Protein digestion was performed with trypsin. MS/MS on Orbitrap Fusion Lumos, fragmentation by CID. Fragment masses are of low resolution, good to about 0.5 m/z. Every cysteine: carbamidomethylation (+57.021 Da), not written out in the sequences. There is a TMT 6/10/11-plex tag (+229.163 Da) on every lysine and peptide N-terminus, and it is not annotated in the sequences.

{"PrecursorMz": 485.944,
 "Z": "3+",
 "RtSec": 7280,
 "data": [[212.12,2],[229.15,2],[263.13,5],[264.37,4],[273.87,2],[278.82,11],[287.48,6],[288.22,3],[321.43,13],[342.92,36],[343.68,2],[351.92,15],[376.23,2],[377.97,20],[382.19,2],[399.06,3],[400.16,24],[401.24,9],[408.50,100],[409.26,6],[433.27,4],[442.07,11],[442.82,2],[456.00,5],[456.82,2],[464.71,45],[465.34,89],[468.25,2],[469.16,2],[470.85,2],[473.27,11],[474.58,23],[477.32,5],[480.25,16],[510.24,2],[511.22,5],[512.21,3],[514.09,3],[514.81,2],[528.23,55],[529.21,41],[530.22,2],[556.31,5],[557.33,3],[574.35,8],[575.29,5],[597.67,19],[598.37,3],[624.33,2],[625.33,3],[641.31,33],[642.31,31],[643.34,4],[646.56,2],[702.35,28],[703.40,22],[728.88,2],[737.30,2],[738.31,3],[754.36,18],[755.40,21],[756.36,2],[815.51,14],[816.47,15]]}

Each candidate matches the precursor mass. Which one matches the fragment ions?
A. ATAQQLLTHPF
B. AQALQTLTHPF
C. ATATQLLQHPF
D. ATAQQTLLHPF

ATATQLLQHPF, option C.

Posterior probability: 0.99
Annotated peaks: 263.13 = y2 +PF, 400.16 = y3 +H, 528.23 = y4 +Q, 641.31 = y5 +L, 321.43 = y5^2, 754.36 = y6 +L, 377.97 = y6^2, 442.07 = y7^2 +Q, 473.27 = b3 +ATA, 574.35 = b4 +T, 702.35 = b5 +Q, 351.92 = b5^2, 815.51 = b6 +L, 408.50 = b6^2, 464.71 = b7^2 +L, 597.67 = b9^2 +QH, 510.24 = y4-H2O, 511.22 = y4-NH3, 624.33 = y5-NH3, 556.31 = b4-H2O, 342.92 = b5-H2O^2, 480.25 = precursor-H2O^3, 401.24 = y3+i